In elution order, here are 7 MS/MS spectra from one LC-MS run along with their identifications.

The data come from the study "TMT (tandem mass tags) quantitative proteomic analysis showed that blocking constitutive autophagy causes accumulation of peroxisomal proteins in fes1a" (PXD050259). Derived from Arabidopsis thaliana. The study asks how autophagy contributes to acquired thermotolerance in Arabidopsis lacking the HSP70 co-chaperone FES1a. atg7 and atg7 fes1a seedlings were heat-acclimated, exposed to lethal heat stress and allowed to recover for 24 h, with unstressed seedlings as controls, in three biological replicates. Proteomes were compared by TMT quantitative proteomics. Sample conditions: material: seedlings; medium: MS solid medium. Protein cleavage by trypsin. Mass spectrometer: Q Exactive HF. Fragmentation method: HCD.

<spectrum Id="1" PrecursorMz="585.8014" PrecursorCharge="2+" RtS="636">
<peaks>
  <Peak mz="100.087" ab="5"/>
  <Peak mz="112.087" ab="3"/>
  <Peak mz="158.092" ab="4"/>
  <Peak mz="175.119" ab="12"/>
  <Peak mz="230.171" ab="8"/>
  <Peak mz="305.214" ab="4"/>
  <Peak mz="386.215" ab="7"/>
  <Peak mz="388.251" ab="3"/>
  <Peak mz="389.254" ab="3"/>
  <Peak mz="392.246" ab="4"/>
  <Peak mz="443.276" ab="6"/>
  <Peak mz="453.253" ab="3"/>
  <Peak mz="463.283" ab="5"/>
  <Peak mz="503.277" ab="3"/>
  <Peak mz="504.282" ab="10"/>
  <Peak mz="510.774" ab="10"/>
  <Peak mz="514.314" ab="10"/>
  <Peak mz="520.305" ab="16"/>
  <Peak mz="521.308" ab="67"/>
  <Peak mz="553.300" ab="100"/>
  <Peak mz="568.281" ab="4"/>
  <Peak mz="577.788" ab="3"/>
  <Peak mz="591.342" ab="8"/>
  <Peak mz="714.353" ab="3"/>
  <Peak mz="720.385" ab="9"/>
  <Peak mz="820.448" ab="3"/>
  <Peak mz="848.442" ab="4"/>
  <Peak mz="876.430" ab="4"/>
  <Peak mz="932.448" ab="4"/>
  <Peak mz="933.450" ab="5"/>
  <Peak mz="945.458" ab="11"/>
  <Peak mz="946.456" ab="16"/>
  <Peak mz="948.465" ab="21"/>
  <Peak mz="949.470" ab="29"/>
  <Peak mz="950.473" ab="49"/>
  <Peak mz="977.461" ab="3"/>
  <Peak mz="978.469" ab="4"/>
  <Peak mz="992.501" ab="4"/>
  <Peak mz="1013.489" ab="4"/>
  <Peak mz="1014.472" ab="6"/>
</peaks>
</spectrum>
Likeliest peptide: (+304.21)-SAQEQM(+15.99)R at M+1
Certainty: probable, 90%
Calculated mass: 1168.5831 Da
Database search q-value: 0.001
Protein: ER membrane protein complex subunit 7 homolog (At4g32130, Q8VY97)
Measured neutral mass: 1169.588 Da (M+1 peak)
What each peak is:
y1	175.119
b1	392.246
b2	463.283
b3	591.342
b4	720.385
b5	848.442
y1-NH3	158.092
y3-CH4SO	386.215
y6-CH4SO	714.353
b6-H2O	977.461
a5	820.448
parent-CH4SO++	553.300
immonium R-NH3	112.087
cleaved tag	305.214
b6-H2O M+1	978.469

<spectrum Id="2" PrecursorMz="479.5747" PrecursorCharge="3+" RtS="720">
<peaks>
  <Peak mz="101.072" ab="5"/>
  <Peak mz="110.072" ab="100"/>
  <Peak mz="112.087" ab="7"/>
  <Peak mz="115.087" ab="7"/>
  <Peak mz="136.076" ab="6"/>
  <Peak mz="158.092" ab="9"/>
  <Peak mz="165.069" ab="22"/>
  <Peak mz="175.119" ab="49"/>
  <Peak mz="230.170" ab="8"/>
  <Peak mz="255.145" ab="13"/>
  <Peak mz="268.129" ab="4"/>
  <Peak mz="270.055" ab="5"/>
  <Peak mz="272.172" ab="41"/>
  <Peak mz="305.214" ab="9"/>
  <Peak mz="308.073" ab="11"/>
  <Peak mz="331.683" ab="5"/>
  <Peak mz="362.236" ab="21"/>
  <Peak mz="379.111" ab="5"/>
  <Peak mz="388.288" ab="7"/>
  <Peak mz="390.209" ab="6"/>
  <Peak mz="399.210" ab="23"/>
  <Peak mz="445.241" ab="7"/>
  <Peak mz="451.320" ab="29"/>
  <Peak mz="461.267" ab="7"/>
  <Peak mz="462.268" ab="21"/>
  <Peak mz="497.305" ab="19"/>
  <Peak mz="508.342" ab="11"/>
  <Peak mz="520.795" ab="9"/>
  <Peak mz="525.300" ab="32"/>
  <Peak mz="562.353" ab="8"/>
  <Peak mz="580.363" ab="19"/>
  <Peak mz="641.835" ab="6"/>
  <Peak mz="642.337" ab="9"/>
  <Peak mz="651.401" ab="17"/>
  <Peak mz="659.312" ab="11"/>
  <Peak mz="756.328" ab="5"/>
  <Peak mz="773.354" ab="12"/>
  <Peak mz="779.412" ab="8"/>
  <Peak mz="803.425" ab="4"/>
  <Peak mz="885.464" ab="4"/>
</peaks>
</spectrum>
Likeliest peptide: (+304.21)-GYHNGNSEPR at M+2
Certainty: secure, 99%
Calculated mass: 1433.6972 Da
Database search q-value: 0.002
Measured neutral mass: 1435.702 Da (M+2 peak)
What each peak is:
y1	175.119
y2	272.172
y6	659.312
y7	773.354
b1	362.236
b2	525.300
b3++	331.683
y1-NH3	158.092
y2-NH3	255.145
y7-NH3	756.328
a2	497.305
immonium H	110.072
immonium R-NH3	112.087
immonium Y	136.076
cleaved tag	305.214

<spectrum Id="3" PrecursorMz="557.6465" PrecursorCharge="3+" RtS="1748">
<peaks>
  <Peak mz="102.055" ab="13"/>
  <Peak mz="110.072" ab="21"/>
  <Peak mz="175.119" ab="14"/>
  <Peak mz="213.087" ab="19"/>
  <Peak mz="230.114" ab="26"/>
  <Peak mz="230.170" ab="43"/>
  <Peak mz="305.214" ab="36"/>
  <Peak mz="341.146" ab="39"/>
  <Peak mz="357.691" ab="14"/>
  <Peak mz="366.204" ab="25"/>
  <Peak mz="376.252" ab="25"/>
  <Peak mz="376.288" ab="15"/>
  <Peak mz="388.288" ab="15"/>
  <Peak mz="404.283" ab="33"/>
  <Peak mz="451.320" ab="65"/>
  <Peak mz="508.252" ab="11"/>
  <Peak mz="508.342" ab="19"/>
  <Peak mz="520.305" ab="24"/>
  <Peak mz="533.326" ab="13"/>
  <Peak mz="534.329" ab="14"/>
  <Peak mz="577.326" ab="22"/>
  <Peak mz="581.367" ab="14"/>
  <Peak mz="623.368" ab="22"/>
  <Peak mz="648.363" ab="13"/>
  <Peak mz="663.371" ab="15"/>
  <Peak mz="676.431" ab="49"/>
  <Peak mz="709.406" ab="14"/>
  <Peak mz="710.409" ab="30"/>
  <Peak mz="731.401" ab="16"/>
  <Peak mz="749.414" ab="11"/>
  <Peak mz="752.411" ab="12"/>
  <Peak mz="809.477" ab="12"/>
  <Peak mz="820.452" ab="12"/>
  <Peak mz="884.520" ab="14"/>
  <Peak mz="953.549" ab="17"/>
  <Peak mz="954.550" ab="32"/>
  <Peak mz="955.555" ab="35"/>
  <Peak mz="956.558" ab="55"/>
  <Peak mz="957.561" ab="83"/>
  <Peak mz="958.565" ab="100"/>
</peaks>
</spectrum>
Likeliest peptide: (+304.21)-ASNATAVEN(+0.98)GK(+304.21)
Certainty: probable, 90%
Calculated mass: 1669.9132 Da
Protein: ACT domain-containing protein ACR11 (ACR11, Q9FZ47)
Measured neutral mass: 1669.918 Da
What each peak is:
y1	451.320
y2	508.342
y3	623.368
y4	752.411
b1	376.252
b3	577.326
b4	648.363
b5	749.414
b6	820.452
b5-H2O	731.401
immonium E	102.055
cleaved tag	305.214

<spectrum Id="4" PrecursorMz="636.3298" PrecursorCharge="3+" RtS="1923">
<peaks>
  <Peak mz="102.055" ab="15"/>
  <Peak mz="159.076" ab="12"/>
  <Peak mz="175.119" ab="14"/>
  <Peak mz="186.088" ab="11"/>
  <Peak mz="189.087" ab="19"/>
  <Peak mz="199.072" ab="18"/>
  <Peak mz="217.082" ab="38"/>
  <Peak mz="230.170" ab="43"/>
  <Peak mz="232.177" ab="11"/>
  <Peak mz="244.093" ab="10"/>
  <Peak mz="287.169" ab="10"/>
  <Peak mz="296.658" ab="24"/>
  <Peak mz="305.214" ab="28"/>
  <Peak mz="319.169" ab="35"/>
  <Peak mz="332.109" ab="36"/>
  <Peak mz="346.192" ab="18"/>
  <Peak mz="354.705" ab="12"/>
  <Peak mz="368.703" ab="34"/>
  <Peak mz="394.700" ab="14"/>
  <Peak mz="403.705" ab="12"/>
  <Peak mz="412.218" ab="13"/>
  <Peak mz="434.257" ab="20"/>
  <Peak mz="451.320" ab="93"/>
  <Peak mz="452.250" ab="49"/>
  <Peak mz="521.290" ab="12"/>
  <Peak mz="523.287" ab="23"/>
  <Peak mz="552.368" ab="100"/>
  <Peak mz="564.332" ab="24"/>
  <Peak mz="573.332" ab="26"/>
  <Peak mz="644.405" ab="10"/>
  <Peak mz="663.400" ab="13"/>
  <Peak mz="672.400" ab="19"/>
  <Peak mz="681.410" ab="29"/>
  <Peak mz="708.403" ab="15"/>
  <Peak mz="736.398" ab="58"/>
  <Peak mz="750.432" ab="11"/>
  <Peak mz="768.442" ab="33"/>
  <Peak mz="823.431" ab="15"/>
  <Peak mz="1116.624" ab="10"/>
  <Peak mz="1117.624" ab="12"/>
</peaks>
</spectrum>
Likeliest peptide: (+304.21)-M(+15.99)ANVSEDASETK(+304.21) at M+1
Certainty: secure, 99%
Calculated mass: 1904.9647 Da
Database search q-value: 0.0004
Measured neutral mass: 1905.968 Da (M+1 peak)
What each peak is:
y1	451.320
y2	552.368
y3	681.410
y4	768.442
b1	452.250
b2	523.287
b4	736.398
b5	823.431
y3-H2O	663.400
y4-H2O	750.432
b3-CH4SO	573.332
b4-CH4SO	672.400
a4	708.403
int(AS)	159.076
int(AN)	186.088
int(SE-CO)	189.087
int(SE-H2O)	199.072
int(SE)	217.082
int(SED)	332.109
immonium E	102.055
cleaved tag	305.214

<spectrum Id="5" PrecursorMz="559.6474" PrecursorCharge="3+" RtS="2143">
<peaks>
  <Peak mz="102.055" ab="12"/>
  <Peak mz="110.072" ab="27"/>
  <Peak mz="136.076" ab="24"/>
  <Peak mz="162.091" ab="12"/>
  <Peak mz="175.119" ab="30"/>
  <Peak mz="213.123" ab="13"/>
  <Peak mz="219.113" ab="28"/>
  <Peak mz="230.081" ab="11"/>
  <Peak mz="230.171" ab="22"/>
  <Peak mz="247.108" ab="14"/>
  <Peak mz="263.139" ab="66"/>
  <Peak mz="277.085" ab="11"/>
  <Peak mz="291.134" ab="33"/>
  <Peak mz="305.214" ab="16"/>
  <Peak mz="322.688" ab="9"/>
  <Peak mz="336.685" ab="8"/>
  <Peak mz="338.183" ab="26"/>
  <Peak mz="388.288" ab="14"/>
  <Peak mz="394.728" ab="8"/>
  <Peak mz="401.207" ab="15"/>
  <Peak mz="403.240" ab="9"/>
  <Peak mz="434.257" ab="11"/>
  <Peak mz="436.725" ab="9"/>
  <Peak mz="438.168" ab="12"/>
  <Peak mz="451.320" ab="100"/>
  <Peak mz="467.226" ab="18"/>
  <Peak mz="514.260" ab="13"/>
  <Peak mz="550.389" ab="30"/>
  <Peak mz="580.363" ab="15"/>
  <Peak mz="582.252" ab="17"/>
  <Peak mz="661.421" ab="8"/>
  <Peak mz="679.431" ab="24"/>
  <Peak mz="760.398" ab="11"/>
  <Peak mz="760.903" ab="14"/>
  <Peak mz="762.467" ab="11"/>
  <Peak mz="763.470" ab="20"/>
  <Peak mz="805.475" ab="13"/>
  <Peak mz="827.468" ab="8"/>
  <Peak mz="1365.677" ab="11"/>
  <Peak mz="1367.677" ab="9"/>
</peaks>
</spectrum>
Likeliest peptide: (+304.21)-EK(+304.21)IDDEYR at M+1
Certainty: secure, 99%
Calculated mass: 1674.9074 Da
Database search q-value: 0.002
Measured neutral mass: 1675.920 Da (M+1 peak)
What each peak is:
y1	175.119
y2	338.183
y3	467.226
y4	582.252
b1	434.257
immonium E	102.055
immonium Y	136.076
cleaved tag	305.214

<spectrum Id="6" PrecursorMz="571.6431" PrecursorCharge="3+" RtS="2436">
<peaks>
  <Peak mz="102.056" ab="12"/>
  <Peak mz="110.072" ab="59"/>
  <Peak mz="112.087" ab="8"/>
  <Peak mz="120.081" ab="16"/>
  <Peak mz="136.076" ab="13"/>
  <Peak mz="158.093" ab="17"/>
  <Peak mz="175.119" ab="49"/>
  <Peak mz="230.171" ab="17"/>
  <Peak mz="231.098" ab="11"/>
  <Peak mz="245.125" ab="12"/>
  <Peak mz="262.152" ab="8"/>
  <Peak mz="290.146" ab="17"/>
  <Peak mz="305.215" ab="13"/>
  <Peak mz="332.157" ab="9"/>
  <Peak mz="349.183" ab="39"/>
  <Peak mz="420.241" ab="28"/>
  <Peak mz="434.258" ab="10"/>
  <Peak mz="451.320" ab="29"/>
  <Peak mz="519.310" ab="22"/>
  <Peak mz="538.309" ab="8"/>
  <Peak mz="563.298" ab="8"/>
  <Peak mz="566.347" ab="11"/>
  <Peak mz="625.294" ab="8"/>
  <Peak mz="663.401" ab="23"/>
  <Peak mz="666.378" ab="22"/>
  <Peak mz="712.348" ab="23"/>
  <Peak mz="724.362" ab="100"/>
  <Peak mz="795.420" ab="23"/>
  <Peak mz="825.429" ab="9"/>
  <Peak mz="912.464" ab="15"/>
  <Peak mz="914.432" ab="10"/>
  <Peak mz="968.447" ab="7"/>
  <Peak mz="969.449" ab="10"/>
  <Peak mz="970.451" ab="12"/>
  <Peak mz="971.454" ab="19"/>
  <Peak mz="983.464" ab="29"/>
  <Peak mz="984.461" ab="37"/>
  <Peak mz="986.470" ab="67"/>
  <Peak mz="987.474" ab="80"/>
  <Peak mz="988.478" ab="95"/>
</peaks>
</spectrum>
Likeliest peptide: (+304.21)-EYDLSHPDK(+304.21) at M+1
Certainty: probable, 95%
Calculated mass: 1710.9074 Da
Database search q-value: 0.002
Measured neutral mass: 1711.907 Da (M+1 peak)
What each peak is:
y1	451.320
y2	566.347
y3	663.401
b1	434.258
b3	712.348
b4	825.429
b5	912.464
immonium E	102.056
immonium H	110.072
immonium Y	136.076
cleaved tag	305.215

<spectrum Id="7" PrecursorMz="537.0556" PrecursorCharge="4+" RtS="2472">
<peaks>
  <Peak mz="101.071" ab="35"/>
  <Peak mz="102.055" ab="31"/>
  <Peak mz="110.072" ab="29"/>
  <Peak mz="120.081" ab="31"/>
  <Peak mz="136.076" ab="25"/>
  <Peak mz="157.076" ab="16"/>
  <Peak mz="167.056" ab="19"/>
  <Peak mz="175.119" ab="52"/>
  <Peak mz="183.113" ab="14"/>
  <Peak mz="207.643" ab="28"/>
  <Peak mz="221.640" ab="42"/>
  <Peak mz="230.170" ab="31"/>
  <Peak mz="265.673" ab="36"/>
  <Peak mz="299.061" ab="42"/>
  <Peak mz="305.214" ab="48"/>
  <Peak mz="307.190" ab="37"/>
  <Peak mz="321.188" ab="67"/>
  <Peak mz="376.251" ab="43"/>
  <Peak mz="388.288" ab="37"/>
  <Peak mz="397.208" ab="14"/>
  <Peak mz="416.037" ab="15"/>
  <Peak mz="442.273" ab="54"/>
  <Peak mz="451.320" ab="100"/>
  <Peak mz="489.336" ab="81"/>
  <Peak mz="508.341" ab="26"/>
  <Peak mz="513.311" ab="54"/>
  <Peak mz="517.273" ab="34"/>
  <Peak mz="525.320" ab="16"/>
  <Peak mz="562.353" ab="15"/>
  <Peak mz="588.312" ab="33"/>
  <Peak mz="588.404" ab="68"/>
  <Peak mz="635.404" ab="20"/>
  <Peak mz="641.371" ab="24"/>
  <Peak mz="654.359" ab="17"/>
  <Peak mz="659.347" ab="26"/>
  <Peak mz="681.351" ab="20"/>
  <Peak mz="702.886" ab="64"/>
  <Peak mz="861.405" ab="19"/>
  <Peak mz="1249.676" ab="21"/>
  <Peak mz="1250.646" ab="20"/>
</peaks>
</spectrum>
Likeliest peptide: (+304.21)-HAQVPEEARELEK(+304.21) at M+1
Certainty: secure, 99%
Calculated mass: 2143.1883 Da
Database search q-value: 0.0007
Protein: Chaperone protein ClpC1, chloroplastic (CLPC1, Q9FI56)
Measured neutral mass: 2144.193 Da (M+1 peak)
What each peak is:
y1	451.320
y6++	525.320
y8++	654.359
y9++	702.886
b1	442.273
b1++	221.640
b2	513.311
b3	641.371
b3++	321.188
y2-H2O	562.353
immonium Q	101.071
immonium E	102.055
immonium H	110.072
cleaved tag	305.214